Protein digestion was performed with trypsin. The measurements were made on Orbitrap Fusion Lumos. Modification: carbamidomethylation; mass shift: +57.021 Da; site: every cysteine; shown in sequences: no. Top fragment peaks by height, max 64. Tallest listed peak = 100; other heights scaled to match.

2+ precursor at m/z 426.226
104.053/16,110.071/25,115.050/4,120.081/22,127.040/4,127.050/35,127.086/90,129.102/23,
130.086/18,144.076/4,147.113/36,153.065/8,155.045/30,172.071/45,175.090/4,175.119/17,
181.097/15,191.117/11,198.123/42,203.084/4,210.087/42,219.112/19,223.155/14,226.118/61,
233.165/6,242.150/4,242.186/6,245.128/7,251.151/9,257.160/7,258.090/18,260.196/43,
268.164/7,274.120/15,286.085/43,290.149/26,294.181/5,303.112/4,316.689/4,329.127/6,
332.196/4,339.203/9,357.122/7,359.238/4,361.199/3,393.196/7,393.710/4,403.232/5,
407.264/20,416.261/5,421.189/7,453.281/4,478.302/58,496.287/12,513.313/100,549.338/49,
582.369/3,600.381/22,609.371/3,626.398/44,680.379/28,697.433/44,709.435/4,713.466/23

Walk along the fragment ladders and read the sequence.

For precursor m/z 426.226 and charge 2+: neutral mass 850.437 Da.

The y ions, taken from the C-terminus, build up from water plus a proton (19.018):
y1 147.113: +128.095 = K
y2 260.196: +113.083 = L/I
y3 407.264: +147.068 = F
y4 478.302: +71.038 = A
y5 549.338: +71.036 = A
y6 680.379: +131.041 = M
Step from the final y ion to the whole peptide (MH+): 171.07 = a gap that fits G + N (order open)

b series, read from the N-terminus, beginning at a proton (1.007):
b2 172.071: +171.064 = a gap that fits G + N (order open)
b3 303.112: +131.041 = M

So far the sequence reads [171.064 Da]MAAFLK, with masses in place of the unread parts. I and L are not distinguished.

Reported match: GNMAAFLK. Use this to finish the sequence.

GN weighs 171.064, for the gap of 171.064.
The peptide's calculated mass is 850.437 Da.

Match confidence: 99%
Peak identities:
| m/z | ion |
|---|---|
| 478.302 | y4 |
| 549.338 | y5 |
| 172.071 | b2 |
| 286.085 | b3-NH3 |
| 260.196 | y2 |
| 147.113 | y1 |
| 155.045 | b2-NH3 |
| 680.379 | y6 |
| 290.149 | int. AAF |
| 129.102 | y1-H2O |
| 120.081 | imm(F) |
| 407.264 | y3 |
| 130.086 | y1-NH3 |
| 104.053 | imm(M) |
| 274.120 | int. MAA |
| 421.189 | int. MAAF |
| 357.122 | b4-NH3 |
| 242.186 | y2-H2O |
| 403.232 | int. AAFL |
| 303.112 | b3 |
| 144.076 | a2 |
| 332.196 | int. AFL |